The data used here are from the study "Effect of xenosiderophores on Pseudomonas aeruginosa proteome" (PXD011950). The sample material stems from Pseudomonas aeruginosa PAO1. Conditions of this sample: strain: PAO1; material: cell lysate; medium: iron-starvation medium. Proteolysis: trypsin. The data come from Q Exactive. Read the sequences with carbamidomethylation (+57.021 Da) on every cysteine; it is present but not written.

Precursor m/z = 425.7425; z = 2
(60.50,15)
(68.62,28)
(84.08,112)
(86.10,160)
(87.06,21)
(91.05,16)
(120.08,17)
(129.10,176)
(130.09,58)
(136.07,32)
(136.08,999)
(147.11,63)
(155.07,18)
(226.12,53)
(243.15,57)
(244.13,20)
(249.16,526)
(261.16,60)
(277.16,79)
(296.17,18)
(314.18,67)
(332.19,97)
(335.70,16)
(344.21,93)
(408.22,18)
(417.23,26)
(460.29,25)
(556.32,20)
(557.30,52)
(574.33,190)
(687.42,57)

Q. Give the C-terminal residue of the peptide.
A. Lysine, written K.

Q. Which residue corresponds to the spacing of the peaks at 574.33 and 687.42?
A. The two peaks differ by 113.09; this matches leucine or isoleucine (L/I), residue mass 113.08.

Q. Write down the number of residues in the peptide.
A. Residues: 7.

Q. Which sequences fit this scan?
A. YLNKANK
Assignment confidence: 99%

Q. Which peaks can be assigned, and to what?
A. K-NH3 immonium (84.08), L/I immonium (86.10), N immonium (87.06), y1-H2O (129.10), y1-NH3 (130.09), Y immonium (136.08), y1 (147.11), y2-H2O (243.15), y2-NH3 (244.13), a2 (249.16), y2 (261.16), b2 (277.16), y3-H2O (314.18), y3 (332.19), y6-NH3++ (335.70), y6++ (344.21), precursor-NH3++ (417.23), y4 (460.29), y5-NH3 (557.30), y5 (574.33), y6 (687.42)

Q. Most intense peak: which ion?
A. The peak at m/z 136.08 is assigned to Y immonium, which represents the immonium ion of tyrosine.

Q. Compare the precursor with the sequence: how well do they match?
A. -0.5 ppm, based on a calculated m/z of 425.7427.

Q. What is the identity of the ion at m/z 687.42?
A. Identity of m/z 687.42: y6 - the last 6 residues (LNKANK), charge 1+.

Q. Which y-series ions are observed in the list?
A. y1, y2, y3, y4, y5 and y6.